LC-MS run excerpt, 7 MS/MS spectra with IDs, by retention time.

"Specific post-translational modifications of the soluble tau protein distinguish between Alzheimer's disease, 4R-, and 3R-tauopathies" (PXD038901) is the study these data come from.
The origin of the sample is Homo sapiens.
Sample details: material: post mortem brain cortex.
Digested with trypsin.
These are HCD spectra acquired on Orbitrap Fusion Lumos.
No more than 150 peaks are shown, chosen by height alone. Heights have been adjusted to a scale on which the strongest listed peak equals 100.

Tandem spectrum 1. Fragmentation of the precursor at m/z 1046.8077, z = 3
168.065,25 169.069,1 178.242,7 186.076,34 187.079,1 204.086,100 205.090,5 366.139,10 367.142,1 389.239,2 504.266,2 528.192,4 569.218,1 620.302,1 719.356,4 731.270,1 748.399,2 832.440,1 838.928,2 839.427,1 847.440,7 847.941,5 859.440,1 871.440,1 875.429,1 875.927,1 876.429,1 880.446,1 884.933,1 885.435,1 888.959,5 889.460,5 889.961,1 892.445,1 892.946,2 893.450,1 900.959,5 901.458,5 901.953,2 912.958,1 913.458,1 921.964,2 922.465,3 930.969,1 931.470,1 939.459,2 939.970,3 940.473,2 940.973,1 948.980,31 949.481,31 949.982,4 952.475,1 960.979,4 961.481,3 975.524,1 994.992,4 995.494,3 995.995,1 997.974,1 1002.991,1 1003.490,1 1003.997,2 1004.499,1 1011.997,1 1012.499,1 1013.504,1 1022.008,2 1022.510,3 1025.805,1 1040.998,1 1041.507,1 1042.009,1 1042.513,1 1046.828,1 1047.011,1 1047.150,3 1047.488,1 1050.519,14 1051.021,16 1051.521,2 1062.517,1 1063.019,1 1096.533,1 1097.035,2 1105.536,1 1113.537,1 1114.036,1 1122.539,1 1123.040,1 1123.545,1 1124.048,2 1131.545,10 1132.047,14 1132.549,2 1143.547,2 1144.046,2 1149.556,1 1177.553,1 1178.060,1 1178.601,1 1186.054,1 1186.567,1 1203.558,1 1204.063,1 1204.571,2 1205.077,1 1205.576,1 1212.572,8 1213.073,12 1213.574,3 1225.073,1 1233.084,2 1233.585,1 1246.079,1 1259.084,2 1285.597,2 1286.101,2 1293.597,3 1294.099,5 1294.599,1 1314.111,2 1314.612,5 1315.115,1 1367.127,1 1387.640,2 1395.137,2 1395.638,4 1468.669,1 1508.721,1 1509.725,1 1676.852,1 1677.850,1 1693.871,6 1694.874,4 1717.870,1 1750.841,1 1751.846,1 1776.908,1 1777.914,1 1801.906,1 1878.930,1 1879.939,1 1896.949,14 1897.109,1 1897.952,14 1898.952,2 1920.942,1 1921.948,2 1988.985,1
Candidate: KYEQAKN(HexNAc4Hex3Fuc1)ISQDLEK - 0.90
Mods: an N-glycan of composition HexNAc4Hex3Fuc1 on N7; Elemental formula: C129H212N24O65; Precursor error: -0.3 ppm; Intensity explained: 70%
Peaks accounted for: 168.065 (HexNAc-2H2O), 169.069 (HexNAc-2H2O M+1), 186.076 (HexNAc-H2O), 187.079 (HexNAc-H2O M+1), 204.086 (HexNAc), 205.090 (HexNAc M+1), 366.139 (HexHexNAc), 367.142 (HexHexNAc M+1), 389.239 (y3), 504.266 (y4), 528.192 (Hex2HexNAc), 719.356 (y6), 748.399 (b6), 847.440 (Y0++), 847.941 (Y0++ M+1), 948.980 (Y1++), 949.481 (Y1++ M+1), 949.982 (Y1++ M+2), 1022.008 (Y1+Fuc++), 1022.510 (Y1+Fuc++ M+1), 1050.519 (Y2++), 1051.021 (Y2++ M+1), 1051.521 (Y2++ M+2), 1131.545 (Y3++), 1132.047 (Y3++ M+1), 1132.549 (Y3++ M+2), 1212.572 (Y4++), 1213.073 (Y4++ M+1), 1213.574 (Y4++ M+2), 1293.597 (Y5++), 1294.099 (Y5++ M+1), 1294.599 (Y5++ M+2), 1693.871 (Y0), 1694.874 (Y0 M+1), 1896.949 (Y1), 1897.952 (Y1 M+1), 1898.952 (Y1 M+2)

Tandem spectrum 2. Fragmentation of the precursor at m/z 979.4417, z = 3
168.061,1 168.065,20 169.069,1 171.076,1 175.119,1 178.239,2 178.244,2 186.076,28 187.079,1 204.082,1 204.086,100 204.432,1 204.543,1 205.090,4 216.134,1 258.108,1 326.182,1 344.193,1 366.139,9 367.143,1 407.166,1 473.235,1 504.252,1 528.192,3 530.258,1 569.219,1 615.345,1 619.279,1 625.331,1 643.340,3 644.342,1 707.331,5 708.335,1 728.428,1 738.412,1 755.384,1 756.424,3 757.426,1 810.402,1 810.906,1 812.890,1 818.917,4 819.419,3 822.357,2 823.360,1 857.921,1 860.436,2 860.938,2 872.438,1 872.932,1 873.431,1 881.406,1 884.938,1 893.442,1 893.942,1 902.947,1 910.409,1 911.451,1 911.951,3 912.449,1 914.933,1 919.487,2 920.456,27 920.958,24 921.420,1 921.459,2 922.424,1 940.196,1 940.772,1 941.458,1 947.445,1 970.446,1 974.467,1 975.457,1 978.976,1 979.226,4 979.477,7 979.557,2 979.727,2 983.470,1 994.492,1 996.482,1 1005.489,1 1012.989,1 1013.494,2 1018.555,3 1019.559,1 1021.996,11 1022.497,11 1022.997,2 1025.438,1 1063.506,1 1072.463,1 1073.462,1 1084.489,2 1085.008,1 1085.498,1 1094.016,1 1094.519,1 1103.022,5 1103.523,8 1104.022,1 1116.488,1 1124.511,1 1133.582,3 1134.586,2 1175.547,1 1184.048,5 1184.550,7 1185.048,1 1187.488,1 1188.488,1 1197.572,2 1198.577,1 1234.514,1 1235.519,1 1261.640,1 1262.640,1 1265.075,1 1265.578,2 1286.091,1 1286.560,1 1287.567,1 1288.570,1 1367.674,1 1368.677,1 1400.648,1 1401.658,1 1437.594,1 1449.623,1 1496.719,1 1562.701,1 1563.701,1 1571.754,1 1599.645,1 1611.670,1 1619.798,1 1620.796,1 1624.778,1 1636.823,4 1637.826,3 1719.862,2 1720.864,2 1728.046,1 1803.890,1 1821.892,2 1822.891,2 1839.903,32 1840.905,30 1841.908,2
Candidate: SKQEGILYVDGASN(HexNAc4Hex3)R picked at isotope +1 - 0.90
Mods: an N-glycan of composition HexNAc4Hex3 on N14; Elemental formula: C119H195N25O60; Intensity explained: 76%
Peaks accounted for: 168.065 (HexNAc-2H2O), 169.069 (HexNAc-2H2O M+1), 175.119 (y1), 186.076 (HexNAc-H2O), 187.079 (HexNAc-H2O M+1), 204.086 (HexNAc), 205.090 (HexNAc M+1), 216.134 (b2), 258.108 (QE internal), 366.139 (HexHexNAc), 367.143 (HexHexNAc M+1), 473.235 (b4), 528.192 (Hex2HexNAc), 615.345 (a6), 643.340 (b6), 644.342 (b6 M+1), 728.428 (a7), 756.424 (b7), 757.426 (b7 M+1), 818.917 (Y0++), 819.419 (Y0++ M+1), 919.487 (b8), 920.456 (Y1++), 920.958 (Y1++ M+1), 921.459 (Y1++ M+2), 1018.555 (b9), 1019.559 (b9 M+1), 1021.996 (Y2++), 1022.497 (Y2++ M+1), 1022.997 (Y2++ M+2), 1103.022 (Y3++), 1103.523 (Y3++ M+1), 1104.022 (Y3++ M+2), 1133.582 (b10), 1134.586 (b10 M+1), 1184.048 (Y4++), 1184.550 (Y4++ M+1), 1185.048 (Y4++ M+2), 1265.075 (Y5++), 1265.578 (Y5++ M+1), 1636.823 (Y0), 1637.826 (Y0 M+1), 1839.903 (Y1), 1840.905 (Y1 M+1), 1841.908 (Y1 M+2)

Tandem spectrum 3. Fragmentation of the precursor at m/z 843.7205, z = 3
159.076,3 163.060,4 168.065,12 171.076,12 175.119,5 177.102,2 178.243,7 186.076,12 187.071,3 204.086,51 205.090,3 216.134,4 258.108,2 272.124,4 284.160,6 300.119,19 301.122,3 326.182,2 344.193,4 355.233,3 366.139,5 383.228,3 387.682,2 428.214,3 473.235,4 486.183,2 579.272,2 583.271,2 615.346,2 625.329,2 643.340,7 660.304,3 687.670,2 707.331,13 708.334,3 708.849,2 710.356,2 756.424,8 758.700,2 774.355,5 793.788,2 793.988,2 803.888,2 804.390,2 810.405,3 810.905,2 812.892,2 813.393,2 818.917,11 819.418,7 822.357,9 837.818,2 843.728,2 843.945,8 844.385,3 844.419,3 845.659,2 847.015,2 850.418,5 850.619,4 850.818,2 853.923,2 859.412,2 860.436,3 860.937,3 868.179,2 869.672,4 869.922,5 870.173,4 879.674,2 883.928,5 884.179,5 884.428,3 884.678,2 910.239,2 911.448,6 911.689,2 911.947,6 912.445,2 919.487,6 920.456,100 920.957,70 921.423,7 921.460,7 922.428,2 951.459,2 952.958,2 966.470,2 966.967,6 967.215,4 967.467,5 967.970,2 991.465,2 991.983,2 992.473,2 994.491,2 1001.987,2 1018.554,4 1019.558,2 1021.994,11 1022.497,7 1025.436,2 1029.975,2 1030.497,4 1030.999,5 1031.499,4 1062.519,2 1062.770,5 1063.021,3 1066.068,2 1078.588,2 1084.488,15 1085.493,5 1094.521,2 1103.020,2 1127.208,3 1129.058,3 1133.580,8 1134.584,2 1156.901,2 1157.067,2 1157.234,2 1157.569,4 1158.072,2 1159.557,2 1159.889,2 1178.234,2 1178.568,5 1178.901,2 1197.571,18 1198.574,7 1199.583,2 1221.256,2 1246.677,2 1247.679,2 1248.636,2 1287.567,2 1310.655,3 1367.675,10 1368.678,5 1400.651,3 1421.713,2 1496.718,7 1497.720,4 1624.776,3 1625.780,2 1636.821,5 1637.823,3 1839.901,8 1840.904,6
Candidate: SKQEGILYVDGASN(HexNAc2Hex3)R - 0.90
Mods: an N-glycan of composition HexNAc2Hex3 on N14; Elemental formula: C103H169N23O50; Precursor error: +0.3 ppm; Intensity explained: 49%
Peaks accounted for: 159.076 (AS internal), 168.065 (HexNAc-2H2O), 175.119 (y1), 186.076 (HexNAc-H2O), 187.071 (EG internal), 204.086 (HexNAc), 205.090 (HexNAc M+1), 216.134 (b2), 258.108 (QE internal), 272.124 (VDG internal), 326.182 (b3-H2O), 344.193 (b3), 366.139 (HexHexNAc), 428.214 (QEGI internal), 473.235 (b4), 615.346 (a6), 625.329 (b6-H2O), 643.340 (b6), 756.424 (b7), 818.917 (Y0++), 819.418 (Y0++ M+1), 919.487 (b8), 920.456 (Y1++), 920.957 (Y1++ M+1), 921.460 (Y1++ M+2), 1018.554 (b9), 1019.558 (b9 M+1), 1021.994 (Y2++), 1022.497 (Y2++ M+1), 1133.580 (b10), 1134.584 (b10 M+1), 1636.821 (Y0), 1637.823 (Y0 M+1), 1839.901 (Y1), 1840.904 (Y1 M+1)

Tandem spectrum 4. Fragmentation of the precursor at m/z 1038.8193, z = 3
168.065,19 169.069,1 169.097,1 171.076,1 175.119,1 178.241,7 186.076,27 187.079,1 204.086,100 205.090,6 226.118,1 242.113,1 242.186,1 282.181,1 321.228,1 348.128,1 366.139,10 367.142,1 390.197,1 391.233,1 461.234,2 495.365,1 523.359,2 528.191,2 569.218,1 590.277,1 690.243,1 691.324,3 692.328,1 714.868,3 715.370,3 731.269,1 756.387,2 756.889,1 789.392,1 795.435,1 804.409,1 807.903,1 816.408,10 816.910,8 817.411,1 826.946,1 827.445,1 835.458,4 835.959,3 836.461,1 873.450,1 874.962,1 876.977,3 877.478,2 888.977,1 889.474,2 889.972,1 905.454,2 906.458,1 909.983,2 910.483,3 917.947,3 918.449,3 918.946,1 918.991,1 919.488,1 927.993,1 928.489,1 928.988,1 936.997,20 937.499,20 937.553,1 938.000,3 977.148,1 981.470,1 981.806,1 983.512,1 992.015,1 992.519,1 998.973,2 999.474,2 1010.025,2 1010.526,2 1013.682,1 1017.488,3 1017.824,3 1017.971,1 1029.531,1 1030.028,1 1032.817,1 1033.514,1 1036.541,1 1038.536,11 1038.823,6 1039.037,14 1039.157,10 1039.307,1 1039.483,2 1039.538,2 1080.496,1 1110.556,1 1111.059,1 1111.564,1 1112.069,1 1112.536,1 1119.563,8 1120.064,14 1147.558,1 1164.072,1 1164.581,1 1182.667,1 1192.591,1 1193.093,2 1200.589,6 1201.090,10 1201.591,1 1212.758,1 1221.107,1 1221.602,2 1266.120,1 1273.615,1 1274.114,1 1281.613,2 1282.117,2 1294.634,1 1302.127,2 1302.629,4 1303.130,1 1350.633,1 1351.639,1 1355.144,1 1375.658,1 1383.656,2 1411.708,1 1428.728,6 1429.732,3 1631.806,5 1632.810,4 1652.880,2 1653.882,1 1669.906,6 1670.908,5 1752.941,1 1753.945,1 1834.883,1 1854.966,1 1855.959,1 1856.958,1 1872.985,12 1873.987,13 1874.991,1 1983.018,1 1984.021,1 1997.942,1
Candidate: KIPAIN(HexNAc4Hex3Fuc1)QTITEANEK - 0.90
Mods: an N-glycan of composition HexNAc4Hex3Fuc1 on N6; Elemental formula: C128H216N24O64; Precursor error: -0.8 ppm; Intensity explained: 67%
Peaks accounted for: 168.065 (HexNAc-2H2O), 169.069 (HexNAc-2H2O M+1), 169.097 (PA internal), 186.076 (HexNAc-H2O), 187.079 (HexNAc-H2O M+1), 204.086 (HexNAc), 205.090 (HexNAc M+1), 282.181 (IPA internal), 366.139 (HexHexNAc), 367.142 (HexHexNAc M+1), 390.197 (y3), 461.234 (y4), 495.365 (a5), 523.359 (b5), 528.191 (Hex2HexNAc), 691.324 (y6), 692.328 (y6 M+1), 714.868 (y13++), 715.370 (y13++ M+1), 804.409 (y7), 835.458 (Y0++), 835.959 (Y0++ M+1), 836.461 (Y0++ M+2), 905.454 (y8), 906.458 (y8 M+1), 936.997 (Y1++), 937.499 (Y1++ M+1), 938.000 (Y1++ M+2), 1010.025 (Y1+Fuc++), 1010.526 (Y1+Fuc++ M+1), 1038.823 (precursor+++), 1039.157 (precursor+++ M+1), 1039.483 (precursor+++ M+2), 1119.563 (Y3++), 1120.064 (Y3++ M+1), 1147.558 (y10), 1200.589 (Y4++), 1201.090 (Y4++ M+1), 1201.591 (Y4++ M+2), 1281.613 (Y5++), 1282.117 (Y5++ M+1), 1428.728 (y13), 1429.732 (y13 M+1), 1669.906 (Y0), 1670.908 (Y0 M+1), 1872.985 (Y1), 1873.987 (Y1 M+1), 1874.991 (Y1 M+2)

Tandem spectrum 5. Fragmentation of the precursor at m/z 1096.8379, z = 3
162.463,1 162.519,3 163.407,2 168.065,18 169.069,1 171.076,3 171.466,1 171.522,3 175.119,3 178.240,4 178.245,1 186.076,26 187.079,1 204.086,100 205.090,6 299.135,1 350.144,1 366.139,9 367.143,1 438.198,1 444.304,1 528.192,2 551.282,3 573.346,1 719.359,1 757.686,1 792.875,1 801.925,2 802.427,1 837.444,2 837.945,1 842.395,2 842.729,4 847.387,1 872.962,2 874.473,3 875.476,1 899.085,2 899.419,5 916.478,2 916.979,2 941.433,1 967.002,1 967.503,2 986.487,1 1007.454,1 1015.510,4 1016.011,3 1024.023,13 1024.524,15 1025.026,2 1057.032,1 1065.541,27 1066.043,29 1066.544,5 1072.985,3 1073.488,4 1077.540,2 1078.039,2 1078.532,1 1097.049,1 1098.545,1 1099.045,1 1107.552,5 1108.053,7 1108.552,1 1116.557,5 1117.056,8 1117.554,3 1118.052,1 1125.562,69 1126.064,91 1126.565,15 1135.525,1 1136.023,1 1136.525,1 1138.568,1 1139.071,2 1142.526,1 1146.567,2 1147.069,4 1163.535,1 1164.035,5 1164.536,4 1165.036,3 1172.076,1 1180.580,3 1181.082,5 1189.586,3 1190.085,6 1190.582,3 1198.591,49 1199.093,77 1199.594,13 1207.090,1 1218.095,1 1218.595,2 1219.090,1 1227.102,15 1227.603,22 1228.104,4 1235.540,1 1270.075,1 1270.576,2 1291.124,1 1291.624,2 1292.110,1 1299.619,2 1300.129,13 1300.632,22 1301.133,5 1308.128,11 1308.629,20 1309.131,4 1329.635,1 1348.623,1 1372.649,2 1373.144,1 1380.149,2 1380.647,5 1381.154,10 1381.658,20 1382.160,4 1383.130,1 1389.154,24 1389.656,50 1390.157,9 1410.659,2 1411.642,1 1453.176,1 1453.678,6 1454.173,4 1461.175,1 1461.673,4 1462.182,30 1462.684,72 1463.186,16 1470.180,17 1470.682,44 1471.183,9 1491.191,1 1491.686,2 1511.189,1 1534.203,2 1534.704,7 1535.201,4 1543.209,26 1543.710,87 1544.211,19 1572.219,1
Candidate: N(HexNAc3Hex3Fuc1)TSAASTAQLVEATEELRR - 0.90
Mods: an N-glycan of composition HexNAc3Hex3Fuc1 on N1; Elemental formula: C131H222N30O67; Precursor error: +1.0 ppm; Intensity explained: 59%
Peaks accounted for: 168.065 (HexNAc-2H2O), 169.069 (HexNAc-2H2O M+1), 175.119 (y1), 186.076 (HexNAc-H2O), 187.079 (HexNAc-H2O M+1), 204.086 (HexNAc), 205.090 (HexNAc M+1), 366.139 (HexHexNAc), 367.143 (HexHexNAc M+1), 444.304 (y3), 528.192 (Hex2HexNAc), 573.346 (y4), 801.925 (y14++), 802.427 (y14++ M+1), 837.444 (y15++), 837.945 (y15++ M+1), 872.962 (y16++), 874.473 (y7), 875.476 (y7 M+1), 916.478 (y17++), 916.979 (y17++ M+1), 967.002 (y18++), 967.503 (y18++ M+1), 1024.023 (Y0++), 1024.524 (Y0++ M+1), 1025.026 (Y0++ M+2), 1125.562 (Y1++), 1126.064 (Y1++ M+1), 1126.565 (Y1++ M+2), 1198.591 (Y1+Fuc++), 1199.093 (Y1+Fuc++ M+1), 1199.594 (Y1+Fuc++ M+2), 1227.102 (Y2++), 1227.603 (Y2++ M+1), 1228.104 (Y2++ M+2), 1300.129 (Y2+Fuc++), 1300.632 (Y2+Fuc++ M+1), 1301.133 (Y2+Fuc++ M+2), 1308.128 (Y3++), 1308.629 (Y3++ M+1), 1309.131 (Y3++ M+2), 1389.154 (Y4++), 1389.656 (Y4++ M+1), 1390.157 (Y4++ M+2), 1470.180 (Y5++), 1470.682 (Y5++ M+1), 1471.183 (Y5++ M+2)

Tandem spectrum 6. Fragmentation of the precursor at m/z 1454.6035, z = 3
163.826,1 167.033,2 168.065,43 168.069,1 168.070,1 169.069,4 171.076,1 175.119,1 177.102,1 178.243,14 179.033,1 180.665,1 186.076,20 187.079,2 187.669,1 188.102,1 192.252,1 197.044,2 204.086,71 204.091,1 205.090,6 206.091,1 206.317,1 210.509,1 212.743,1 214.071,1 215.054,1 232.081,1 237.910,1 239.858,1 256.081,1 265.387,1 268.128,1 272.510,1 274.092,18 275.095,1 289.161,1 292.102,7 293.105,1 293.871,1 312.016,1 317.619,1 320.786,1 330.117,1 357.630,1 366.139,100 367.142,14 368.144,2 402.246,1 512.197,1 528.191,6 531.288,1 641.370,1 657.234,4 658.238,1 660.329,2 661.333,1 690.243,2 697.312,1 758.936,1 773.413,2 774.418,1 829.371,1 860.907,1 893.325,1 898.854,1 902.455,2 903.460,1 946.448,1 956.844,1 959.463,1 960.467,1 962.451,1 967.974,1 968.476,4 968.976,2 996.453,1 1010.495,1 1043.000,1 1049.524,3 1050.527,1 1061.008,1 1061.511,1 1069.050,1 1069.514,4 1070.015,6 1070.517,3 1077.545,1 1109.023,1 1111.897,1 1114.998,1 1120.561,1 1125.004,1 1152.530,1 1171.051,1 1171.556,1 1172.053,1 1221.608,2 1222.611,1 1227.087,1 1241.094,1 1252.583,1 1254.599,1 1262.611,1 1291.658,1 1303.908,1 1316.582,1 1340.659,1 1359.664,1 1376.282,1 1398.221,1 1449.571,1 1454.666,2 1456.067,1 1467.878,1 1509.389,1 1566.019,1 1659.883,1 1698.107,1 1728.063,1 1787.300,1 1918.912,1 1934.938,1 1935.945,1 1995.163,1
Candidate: TLAGEN(HexNAc5Hex6Fuc1NeuAc1)QTAFEIEELNR picked at isotope +2 - 0.90
Mods: an N-glycan of composition HexNAc5Hex6Fuc1NeuAc1 on N6; Elemental formula: C175H283N29O98; Intensity explained: 81%
Peaks accounted for: 168.065 (HexNAc-2H2O), 169.069 (HexNAc-2H2O M+1), 175.119 (y1), 186.076 (HexNAc-H2O), 187.079 (HexNAc-H2O M+1), 204.086 (HexNAc), 205.090 (HexNAc M+1), 206.091 (HexNAc M+2), 274.092 (NeuAc-H2O), 275.095 (NeuAc-H2O M+1), 289.161 (y2), 292.102 (NeuAc), 293.105 (NeuAc M+1), 366.139 (HexHexNAc), 367.142 (HexHexNAc M+1), 368.144 (HexHexNAc M+2), 512.197 (HexHexNAcFuc), 528.191 (Hex2HexNAc), 657.234 (HexHexNAcNeuAc), 658.238 (HexHexNAcNeuAc M+1), 660.329 (y5), 661.333 (y5 M+1), 773.413 (y6), 774.418 (y6 M+1), 902.455 (y7), 903.460 (y7 M+1), 967.974 (Y0++), 968.476 (Y0++ M+1), 968.976 (Y0++ M+2), 1049.524 (y8), 1050.527 (y8 M+1), 1069.514 (Y1++), 1070.015 (Y1++ M+1), 1070.517 (Y1++ M+2), 1120.561 (y9), 1171.051 (Y2++), 1171.556 (Y2++ M+1), 1172.053 (Y2++ M+2), 1221.608 (y10), 1222.611 (y10 M+1)

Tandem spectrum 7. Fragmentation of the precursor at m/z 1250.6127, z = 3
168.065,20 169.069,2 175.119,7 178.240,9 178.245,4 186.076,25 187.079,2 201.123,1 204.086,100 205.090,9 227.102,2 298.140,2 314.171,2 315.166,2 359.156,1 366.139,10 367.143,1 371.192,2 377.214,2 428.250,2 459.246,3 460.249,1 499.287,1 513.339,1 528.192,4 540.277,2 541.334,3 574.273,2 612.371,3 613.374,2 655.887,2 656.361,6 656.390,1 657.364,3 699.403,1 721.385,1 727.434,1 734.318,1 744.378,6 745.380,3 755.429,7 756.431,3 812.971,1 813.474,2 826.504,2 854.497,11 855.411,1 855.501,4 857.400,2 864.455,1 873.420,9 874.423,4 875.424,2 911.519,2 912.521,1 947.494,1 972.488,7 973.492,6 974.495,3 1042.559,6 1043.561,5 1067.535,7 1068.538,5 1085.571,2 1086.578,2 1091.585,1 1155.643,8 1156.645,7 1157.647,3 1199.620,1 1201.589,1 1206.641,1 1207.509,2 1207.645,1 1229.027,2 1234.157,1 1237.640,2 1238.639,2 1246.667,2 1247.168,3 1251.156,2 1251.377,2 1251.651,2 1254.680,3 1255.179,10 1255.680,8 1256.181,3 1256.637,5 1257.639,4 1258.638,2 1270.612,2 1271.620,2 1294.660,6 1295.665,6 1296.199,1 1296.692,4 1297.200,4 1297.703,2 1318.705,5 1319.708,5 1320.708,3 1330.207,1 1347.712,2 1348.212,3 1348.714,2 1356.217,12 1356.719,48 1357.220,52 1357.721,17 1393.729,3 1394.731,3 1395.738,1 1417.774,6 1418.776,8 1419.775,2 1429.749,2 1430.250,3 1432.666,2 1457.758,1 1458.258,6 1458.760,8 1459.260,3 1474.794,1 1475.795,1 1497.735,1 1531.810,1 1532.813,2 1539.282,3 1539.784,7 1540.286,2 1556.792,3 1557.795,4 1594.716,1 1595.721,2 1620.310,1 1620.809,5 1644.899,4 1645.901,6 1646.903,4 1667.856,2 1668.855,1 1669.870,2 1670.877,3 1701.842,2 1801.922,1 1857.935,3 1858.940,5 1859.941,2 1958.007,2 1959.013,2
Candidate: KADILDVVGMLYVGGLPINYTTR, glycosylated (about 1241 Da of glycan, composition uncertain) - 0.90
Peaks accounted for: 168.065 (HexNAc-2H2O), 169.069 (HexNAc-2H2O M+1), 175.119 (y1), 186.076 (HexNAc-H2O), 187.079 (HexNAc-H2O M+1), 204.086 (HexNAc), 205.090 (HexNAc M+1), 298.140 (b3-NH3), 314.171 (DVV internal), 315.166 (b3), 366.139 (HexHexNAc), 367.143 (HexHexNAc M+1), 371.192 (DVVG internal), 377.214 (y3), 428.250 (b4), 513.339 (a5), 528.192 (Hex2HexNAc), 540.277 (y4), 541.334 (b5), 656.361 (b6), 657.364 (b6 M+1), 727.434 (a7), 755.429 (b7), 756.431 (b7 M+1), 826.504 (a8), 854.497 (b8), 855.501 (b8 M+1), 864.455 (y7), 911.519 (b9), 912.521 (b9 M+1), 1042.559 (b10), 1043.561 (b10 M+1), 1091.585 (y10), 1155.643 (b11), 1156.645 (b11 M+1), 1157.647 (b11 M+2), 1254.680 (Y0++), 1255.179 (Y0++ M+1), 1255.680 (Y0++ M+2), 1256.181 (Y0++ M+3), 1318.705 (b12), 1319.708 (b12 M+1), 1320.708 (b12 M+2), 1356.217 (Y1++), 1417.774 (b13), 1418.776 (b13 M+1), 1419.775 (b13 M+2), 1457.758 (b14-NH3), 1474.794 (b14), 1475.795 (b14 M+1), 1531.810 (b15), 1532.813 (b15 M+1), 1644.899 (b16), 1645.901 (b16 M+1), 1646.903 (b16 M+2)